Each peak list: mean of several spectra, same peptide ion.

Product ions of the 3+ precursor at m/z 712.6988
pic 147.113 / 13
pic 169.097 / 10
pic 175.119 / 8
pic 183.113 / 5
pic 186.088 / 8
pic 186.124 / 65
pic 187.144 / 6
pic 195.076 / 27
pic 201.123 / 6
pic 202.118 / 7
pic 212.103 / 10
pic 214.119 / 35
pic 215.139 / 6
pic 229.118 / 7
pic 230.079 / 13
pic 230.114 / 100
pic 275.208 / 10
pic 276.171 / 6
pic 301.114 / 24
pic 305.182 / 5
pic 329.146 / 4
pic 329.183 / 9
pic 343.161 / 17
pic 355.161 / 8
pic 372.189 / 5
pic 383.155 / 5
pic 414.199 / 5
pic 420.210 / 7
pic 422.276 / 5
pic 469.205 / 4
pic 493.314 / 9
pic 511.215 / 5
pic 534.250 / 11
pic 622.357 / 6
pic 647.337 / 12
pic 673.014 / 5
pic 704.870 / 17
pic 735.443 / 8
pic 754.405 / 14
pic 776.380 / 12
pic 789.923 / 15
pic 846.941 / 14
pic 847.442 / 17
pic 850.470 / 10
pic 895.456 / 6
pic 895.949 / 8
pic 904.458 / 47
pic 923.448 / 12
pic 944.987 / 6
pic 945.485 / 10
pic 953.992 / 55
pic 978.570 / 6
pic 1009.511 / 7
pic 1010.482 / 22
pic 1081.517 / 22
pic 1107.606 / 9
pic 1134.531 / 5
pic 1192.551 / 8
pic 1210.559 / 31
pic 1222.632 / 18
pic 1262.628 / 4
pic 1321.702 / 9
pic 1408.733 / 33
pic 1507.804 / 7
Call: TQVN[Deamidated]NAVSVDEKDIEAFKK (low, 55%); else TQVNN[Deamidated]AVSVDEKDIEAFKK (low, 45%)
The doubt is over which residue is modified.
From protein: PTS system mannose-specific EIIAB component (manX, P69797); Location: 275-293; Protein's organism: Escherichia coli
Peak annotations (top candidate): {"147.113": "y(1)", "275.208": "y(2)", "422.276": "y(3)", "493.314": "y(4)", "622.357": "y(5)", "735.443": "y(6)", "850.470": "y(7)", "978.570": "y(8)", "1107.606": "y(9)", "1222.632": "y(10)", "1321.702": "y(11)", "1408.733": "y(12)", "704.870": "y(12)^2", "1507.804": "y(13)", "754.405": "y(13)^2", "789.923": "y(14)^2", "846.941": "y(15)^2", "904.458": "y(16)^2", "953.992": "y(17)^2", "230.114": "b(2)", "329.183": "b(3)", "895.456": "y(16)-H2O^2", "895.949": "y(16)-NH3^2", "944.987": "y(17)-H2O^2", "945.485": "y(17)-NH3^2", "1009.511": "y(18)-NH3^2", "212.103": "b(2)-H2O", "202.118": "a(2)", "186.088": "int. NA", "201.123": "int. DI-CO", "229.118": "int. DI", "230.079": "int. N[Deamidated]N", "276.171": "int. FK", "301.114": "int. N[Deamidated]NA", "329.146": "int. VN[Deamidated]N", "343.161": "int. QVN[Deamidated]", "372.189": "int. NAVS", "847.442": "y(15)^2+i"}

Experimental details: Taxonomy: Escherichia coli. Acquired with HCD fragmentation.